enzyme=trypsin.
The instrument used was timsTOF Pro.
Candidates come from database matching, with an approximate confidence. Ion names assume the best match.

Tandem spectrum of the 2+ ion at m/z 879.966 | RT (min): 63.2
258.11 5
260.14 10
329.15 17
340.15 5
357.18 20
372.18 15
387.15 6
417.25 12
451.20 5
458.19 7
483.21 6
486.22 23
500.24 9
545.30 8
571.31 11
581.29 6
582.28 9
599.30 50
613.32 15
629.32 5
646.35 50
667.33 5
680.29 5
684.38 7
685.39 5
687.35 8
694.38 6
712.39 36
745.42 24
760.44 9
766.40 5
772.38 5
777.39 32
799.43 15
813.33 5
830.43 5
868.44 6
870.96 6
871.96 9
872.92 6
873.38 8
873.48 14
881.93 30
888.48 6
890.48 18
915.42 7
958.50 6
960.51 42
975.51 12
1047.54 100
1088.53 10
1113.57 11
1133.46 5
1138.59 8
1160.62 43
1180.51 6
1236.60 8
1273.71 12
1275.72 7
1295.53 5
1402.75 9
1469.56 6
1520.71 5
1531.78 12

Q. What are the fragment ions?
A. b3-NH3 340.15, b3 357.18, EEL internal 372.18, y3 417.25, b4 486.22, QEEL internal 500.24, y4 545.30, a5 571.31, b5-H2O 581.29, b5-NH3 582.28, b5 599.30, y5-NH3 629.32, y5 646.35, b6-H2O 694.38, b6 712.39, y6 745.42, y13++ 766.40, b7 799.43, y14++ 830.43, b8-H2O 868.44, precursor-H2O++ 870.96, y7 873.48, y8 960.51, y9 1047.54, b10 1113.57, y10 1160.62, y11 1273.71, y12 1402.75, y13 1531.78

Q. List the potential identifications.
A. VQEELLSSQVTQELR 0.99

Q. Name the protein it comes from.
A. Apolipoprotein E (APOE, P02649), residues 65 to 79.

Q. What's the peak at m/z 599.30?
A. m/z 599.30 is assigned as b5, that is, the first 5 residues (VQEEL), charge 1+.

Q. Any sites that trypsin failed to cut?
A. Zero.

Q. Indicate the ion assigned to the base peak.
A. Assignment for m/z 1047.54: y9, i.e. the last 9 residues (SSQVTQELR), charge 1+.